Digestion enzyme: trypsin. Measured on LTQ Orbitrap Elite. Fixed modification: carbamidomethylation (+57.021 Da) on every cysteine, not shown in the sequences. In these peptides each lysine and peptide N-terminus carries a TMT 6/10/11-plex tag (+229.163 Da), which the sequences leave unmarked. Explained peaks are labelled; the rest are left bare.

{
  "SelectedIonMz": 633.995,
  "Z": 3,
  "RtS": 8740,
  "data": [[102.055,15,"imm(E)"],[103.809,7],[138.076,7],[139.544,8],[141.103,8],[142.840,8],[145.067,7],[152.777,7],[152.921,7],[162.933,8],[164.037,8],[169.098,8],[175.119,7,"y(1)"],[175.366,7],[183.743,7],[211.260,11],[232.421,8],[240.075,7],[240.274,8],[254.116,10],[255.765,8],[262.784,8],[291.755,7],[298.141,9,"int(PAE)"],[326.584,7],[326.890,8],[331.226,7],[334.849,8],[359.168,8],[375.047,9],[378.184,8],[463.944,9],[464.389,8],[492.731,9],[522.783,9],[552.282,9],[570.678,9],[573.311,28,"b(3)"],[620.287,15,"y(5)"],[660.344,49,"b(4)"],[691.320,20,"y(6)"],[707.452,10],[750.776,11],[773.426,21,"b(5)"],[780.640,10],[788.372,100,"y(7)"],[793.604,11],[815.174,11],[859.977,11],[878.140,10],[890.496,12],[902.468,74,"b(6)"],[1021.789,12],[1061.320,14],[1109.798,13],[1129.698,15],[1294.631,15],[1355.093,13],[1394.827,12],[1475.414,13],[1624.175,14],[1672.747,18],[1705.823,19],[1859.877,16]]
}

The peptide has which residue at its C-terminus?
Arginine (R).

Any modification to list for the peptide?
No, nothing to report.

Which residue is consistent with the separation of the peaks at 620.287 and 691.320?
They sit 71.033 apart, and that matches alanine (A) (residue mass 71.037).

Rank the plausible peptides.
IDDSLEPLPAEVCGR
Estimated confidence: very high

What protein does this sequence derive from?
UDP-N-acetylglucosamine diphosphorylase (MGAL_10B049153, A0A8B6DNN5), residues 63 to 77; number of other genes with the same peptide: 1.